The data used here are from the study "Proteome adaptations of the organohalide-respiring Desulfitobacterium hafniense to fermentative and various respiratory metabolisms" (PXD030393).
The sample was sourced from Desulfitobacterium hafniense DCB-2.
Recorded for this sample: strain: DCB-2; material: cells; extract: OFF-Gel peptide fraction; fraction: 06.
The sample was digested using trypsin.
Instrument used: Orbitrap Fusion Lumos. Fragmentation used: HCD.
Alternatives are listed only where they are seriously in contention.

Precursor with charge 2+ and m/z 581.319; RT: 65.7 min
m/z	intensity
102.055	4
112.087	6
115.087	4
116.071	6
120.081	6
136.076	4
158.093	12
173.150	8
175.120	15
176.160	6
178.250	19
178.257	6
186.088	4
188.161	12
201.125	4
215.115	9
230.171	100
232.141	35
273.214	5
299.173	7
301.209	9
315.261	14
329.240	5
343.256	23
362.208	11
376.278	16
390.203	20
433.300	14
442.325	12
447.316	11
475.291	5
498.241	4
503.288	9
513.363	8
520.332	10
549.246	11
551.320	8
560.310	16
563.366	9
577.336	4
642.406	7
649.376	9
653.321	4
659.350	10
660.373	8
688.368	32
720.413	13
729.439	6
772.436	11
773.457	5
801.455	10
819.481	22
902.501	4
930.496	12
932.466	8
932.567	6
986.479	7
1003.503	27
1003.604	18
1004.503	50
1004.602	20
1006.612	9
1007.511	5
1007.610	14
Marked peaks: 175.120 [y1], 232.141 [y2], 659.350 [y6], 772.436 [y7], 390.203 [b1], 503.288 [b2], 560.310 [b3], 688.368 [b4], 801.455 [b5], 930.496 [b6], 158.093 [y1-NH3], 215.115 [y2-NH3], 362.208 [a1], 475.291 [a2], 660.373 [a4], 773.457 [a5], 902.501 [a6], 299.173 [internal IGQ], 102.055 [imm(E)], 112.087 [imm(R-NH3)], 230.171 [intact tag]
Peptide: (tmt)-C(cam)IGQLEGR
Reliability: 99%
Alternative assignments: -
PTMs: a TMT 6/10/11-plex tag on the N-terminus and carbamidomethylation on C1; Calculated monoisotopic mass: 1160.6175 Da; Matched intensity: 42%; Cleavages seen: 7 of 7; Source protein: Amidophosphoribosyltransferase (purF, B8FP02); Protein's organism: Desulfitobacterium hafniense